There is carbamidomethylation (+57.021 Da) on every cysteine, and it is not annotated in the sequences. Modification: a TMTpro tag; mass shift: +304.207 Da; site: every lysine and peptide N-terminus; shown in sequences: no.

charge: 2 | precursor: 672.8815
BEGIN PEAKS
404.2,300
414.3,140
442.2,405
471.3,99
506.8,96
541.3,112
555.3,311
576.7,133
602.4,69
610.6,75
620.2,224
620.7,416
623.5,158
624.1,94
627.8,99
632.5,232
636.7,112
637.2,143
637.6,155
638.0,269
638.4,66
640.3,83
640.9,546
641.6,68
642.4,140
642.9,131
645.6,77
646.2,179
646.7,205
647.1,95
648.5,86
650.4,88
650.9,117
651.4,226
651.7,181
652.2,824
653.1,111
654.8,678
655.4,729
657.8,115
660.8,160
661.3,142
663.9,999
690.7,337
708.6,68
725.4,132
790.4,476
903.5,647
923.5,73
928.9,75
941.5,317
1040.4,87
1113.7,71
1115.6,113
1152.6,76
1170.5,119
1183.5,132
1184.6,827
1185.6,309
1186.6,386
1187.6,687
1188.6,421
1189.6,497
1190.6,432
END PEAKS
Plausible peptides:
1. HLGLSEASAR: confident, 99%
PTMs: only the fixed ones
Elemental formula: C51[13C]7H98N16[15N]2O18
Share of listed intensity explained: 28%
Cleavages seen: 6 of 9
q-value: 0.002
Neutral mass: 1343.748 Da
Identified fragments: 404.2 (y4) | 414.3 (a1) | 442.2 (b1) | 471.3 (b6 2+) | 506.8 (b7 2+) | 555.3 (b2) | 602.4 (y6-H2O) | 620.2 (y6) | 663.9 (prec-H2O 2+) | 725.4 (b4) | 790.4 (y8) | 903.5 (y9) | 923.5 (b6-H2O) | 941.5 (b6) | 1152.6 (b9-H2O) | 1170.5 (b9)

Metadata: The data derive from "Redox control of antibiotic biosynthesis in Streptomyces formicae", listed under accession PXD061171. The sample is from Streptomyces formicae. Sample conditions: material: whole-cell biomass; medium: SFM agar; time: 5 days growth. The protein sample was treated with trypsin for digestion. The mass spectrometer used was Orbitrap Eclipse, with CID as the fragmentation method. Fragment m/z values are accurate only to about 0.5.